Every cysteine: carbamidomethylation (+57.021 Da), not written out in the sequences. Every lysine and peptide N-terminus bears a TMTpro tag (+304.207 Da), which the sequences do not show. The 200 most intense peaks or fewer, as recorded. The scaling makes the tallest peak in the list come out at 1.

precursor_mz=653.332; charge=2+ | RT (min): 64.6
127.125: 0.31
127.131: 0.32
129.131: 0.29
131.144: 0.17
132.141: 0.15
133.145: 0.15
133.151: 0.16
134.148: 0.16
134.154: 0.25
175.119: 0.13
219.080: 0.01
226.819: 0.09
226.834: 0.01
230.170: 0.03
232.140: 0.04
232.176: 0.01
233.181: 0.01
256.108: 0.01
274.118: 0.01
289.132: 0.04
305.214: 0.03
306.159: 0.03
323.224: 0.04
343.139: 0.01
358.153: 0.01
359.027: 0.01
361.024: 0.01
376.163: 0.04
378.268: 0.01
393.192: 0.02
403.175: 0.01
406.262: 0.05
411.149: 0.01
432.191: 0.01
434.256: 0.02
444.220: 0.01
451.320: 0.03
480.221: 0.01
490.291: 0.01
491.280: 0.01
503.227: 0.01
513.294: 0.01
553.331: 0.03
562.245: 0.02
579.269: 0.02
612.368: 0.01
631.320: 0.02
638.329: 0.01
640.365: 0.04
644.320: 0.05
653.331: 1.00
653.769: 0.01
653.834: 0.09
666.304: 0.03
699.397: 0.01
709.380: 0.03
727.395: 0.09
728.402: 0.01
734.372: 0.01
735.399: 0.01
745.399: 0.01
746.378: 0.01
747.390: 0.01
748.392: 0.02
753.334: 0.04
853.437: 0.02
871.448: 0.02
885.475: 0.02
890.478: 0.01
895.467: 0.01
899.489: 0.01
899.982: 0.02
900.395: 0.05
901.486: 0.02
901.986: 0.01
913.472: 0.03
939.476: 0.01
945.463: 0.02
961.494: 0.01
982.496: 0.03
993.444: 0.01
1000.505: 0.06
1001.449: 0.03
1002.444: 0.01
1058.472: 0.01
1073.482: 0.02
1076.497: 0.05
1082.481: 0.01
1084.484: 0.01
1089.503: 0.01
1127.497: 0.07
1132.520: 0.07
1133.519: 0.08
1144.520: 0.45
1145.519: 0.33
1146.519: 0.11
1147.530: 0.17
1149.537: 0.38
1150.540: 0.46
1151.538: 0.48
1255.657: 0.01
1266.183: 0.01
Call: TFSSWSMR
Certainty: very high
Mods: only the fixed ones; Elemental formula: C52[13C]7H89N13[15N]2O16S; Theoretical neutral mass: 1304.6508 Da; Explained intensity: 53%; Cleavages seen: 7 of 7; Taxon: Bdellovibrio bacteriovorus; Measured neutral mass: 1304.649 Da
Fragment ions:
reporter ion: 127.125
reporter ion: 127.131
reporter ion: 129.131
reporter ion: 131.144
reporter ion: 132.141
reporter ion: 133.145
reporter ion: 133.151
reporter ion: 134.148
reporter ion: 134.154
y1: 175.119
y2-NH3: 289.132
intact tag: 305.214
y2: 306.159
y3-NH3: 376.163
a1: 378.268
y3: 393.192
b1: 406.262
b2: 553.331
y4-NH3: 562.245
y4: 579.269
a3: 612.368
b3: 640.365
parent^2: 653.331
parent^2 isotope: 653.834
y5: 666.304
a4: 699.397
b4-H2O: 709.380
b4: 727.395
b4 isotope: 728.402
y6: 753.334
a5: 885.475
b5-H2O: 895.467
y7: 900.395
b5: 913.472
b6-H2O: 982.496
b6: 1000.505

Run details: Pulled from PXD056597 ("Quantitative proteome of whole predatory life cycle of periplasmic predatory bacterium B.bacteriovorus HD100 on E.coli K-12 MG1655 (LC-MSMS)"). Taxonomy: Bdellovibrio bacteriovorus HD100. Recorded for this sample: strain: HD100 and K-12 MG1655; material: cell pellet; genotype: wild type; medium: Ca/HEPES buffer. Proteins were subjected to digestion with trypsin. The experiment used Orbitrap Fusion Lumos as its mass spectrometer.